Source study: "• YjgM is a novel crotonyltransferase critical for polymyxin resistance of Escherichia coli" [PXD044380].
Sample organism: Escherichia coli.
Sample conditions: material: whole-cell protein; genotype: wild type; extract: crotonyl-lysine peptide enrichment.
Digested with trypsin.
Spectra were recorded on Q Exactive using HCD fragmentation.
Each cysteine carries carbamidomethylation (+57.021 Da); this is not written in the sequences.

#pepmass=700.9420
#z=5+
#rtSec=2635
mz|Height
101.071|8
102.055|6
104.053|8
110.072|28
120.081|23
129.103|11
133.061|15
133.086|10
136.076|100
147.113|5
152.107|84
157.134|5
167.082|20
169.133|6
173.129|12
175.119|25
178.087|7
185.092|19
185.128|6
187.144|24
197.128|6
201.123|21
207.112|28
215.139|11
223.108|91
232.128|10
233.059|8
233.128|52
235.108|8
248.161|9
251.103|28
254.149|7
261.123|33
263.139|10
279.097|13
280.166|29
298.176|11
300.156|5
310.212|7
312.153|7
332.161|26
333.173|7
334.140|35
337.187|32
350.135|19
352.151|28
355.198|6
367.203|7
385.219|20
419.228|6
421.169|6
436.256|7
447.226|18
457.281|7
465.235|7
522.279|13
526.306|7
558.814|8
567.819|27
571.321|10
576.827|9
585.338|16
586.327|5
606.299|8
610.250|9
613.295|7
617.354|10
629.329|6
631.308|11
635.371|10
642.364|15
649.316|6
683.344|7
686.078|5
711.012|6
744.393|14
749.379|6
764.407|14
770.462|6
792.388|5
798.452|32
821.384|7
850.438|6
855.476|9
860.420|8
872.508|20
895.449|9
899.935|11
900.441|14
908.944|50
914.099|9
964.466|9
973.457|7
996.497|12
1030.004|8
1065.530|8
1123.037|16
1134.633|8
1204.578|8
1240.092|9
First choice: SYTLPSLPYAYDALEPHFDK(cr)QTMEIHHTK
Assignment confidence: secure, 99%
Alternative assignments: none in contention
PTMs: crotonylation on K20
Formula: C161H234N38O48S
Intensity explained: 68%
Bonds covered: 20 of 28
Protein match: Superoxide dismutase [Mn] (sodA, P66828)
Neutral mass: 3499.674 Da
Fragment matches: y1 147.11; y2 248.16; y3 385.22; y4 522.28; y5 635.37; y6 764.41; y7 895.45; y8 996.50; y13 2+ 860.42; y14 2+ 908.94; y14 3+ 606.30; y15 2+ 973.46; y16 2+ 1030.00; y17 2+ 1065.53; y18 2+ 1123.04; y19 2+ 1204.58; y20 2+ 1240.09; b2 251.10; b3 352.15; b4 465.24; b6 649.32; y1-H2O 129.10; y5-H2O 617.35; y14-H2O 2+ 899.94; y14-NH3 2+ 900.44; y15-H2O 2+ 964.47; b3-H2O 334.14; b4-H2O 447.23; b6-H2O 631.31; b7-H2O 744.39; a2 223.11; int AL-CO 157.13; int PS-H2O 167.08; int SL-CO 173.13; int PS 185.09; int AL 185.13; int TL-CO 187.14; int TL-H2O 197.13; int SL 201.12; int YA-CO 207.11; int TL 215.14; int PY-CO 233.13; int YA 235.11; int PY 261.12; int YD 279.10; int LPS-H2O 280.17; int LPS 298.18; int DAL 300.16; int PYA 332.16; int AYD 350.14; int AYDA 421.17; int PYAYD 610.25; int PSLPYA 629.33; immonium Q 101.07; immonium E 102.06; immonium M 104.05; immonium H 110.07; immonium F 120.08; immonium Y 136.08